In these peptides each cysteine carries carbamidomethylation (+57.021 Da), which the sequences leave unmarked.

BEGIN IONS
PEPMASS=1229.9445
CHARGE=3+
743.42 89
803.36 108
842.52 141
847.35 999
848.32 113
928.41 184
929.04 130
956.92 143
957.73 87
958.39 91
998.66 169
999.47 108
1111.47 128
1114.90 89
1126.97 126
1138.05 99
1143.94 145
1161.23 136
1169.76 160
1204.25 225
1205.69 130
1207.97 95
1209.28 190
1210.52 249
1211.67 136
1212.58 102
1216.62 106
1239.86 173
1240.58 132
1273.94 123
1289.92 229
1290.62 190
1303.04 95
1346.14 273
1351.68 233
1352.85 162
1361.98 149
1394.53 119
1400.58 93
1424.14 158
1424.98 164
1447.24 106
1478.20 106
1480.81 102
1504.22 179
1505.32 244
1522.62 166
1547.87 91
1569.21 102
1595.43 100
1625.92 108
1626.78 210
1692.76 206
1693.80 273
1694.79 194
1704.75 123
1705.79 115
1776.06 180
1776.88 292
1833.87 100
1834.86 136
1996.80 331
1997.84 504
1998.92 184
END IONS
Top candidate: AVDWWALGVLVYEMAAGYPPFFADQPIQIYEK
Certainty: good
Other candidates: none
Modifications: none
Molecular formula: C179H251N37O46S
Calculated monoisotopic mass: 3686.8160 Da
Error: -1.2 ppm
Explained intensity: 34%
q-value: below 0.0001
Order not fixed by the main ion series: A1-L7, G8-V9, Y12-A15, P19-F21, F22-Q28, I29-K32
Fragment assignments: 842.52 (b7) | 847.35 (y14++) | 928.41 (y15++) | 956.92 (y16++) | 998.66 (b18++ or b9) | 1111.47 (b10) | 1210.52 (b11) | 1211.67 (b11 13C) | 1239.86 (y21++) | 1346.14 (y23++) | 1351.68 (y11) | 1352.85 (y11 13C) | 1424.14 (y25++) | 1569.21 (b28++) | 1692.76 (y14) | 1704.75 (b15) | 1705.79 (b15 13C)

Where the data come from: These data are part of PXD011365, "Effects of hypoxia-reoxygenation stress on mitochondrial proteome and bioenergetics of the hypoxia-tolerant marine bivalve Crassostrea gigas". organism=Magallana gigas. Sample conditions: material: gill mitochondria; extract: phosphoprotein-enriched mitochondrial proteins. Protease: trypsin. Fragment tolerance: 0.5 m/z.